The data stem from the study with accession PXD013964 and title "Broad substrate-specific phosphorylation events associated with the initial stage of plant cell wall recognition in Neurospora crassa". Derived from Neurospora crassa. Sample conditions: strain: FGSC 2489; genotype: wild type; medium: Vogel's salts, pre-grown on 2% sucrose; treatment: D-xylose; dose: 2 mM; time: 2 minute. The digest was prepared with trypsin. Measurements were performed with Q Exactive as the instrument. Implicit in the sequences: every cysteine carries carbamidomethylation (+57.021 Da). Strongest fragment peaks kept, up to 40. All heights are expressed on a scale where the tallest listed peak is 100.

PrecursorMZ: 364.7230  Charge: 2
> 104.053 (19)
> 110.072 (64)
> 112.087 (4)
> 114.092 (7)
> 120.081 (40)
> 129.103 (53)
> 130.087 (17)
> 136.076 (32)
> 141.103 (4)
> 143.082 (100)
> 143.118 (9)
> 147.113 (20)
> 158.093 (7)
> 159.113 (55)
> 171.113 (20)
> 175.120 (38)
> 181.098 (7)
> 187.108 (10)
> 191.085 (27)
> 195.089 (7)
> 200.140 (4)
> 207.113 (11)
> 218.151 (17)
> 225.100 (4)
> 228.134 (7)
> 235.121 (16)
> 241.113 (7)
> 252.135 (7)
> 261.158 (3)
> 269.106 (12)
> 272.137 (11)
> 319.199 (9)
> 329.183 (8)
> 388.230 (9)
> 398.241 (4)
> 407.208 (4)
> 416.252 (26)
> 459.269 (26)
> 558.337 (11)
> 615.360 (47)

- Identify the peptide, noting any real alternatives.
  - IGVAVNR (firm)

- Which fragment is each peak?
  112.09 → immonium R-NH3
143.12 → a2
158.09 → y1-NH3
171.11 → b2
175.12 → y1
228.13 → internal GVA
272.14 → y2-NH3
388.23 → y3
459.27 → y4
558.34 → y5
615.36 → y6

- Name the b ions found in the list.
  b2.

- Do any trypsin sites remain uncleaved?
  No missed sites.

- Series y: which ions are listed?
  y1, y3, y4, y5 and y6.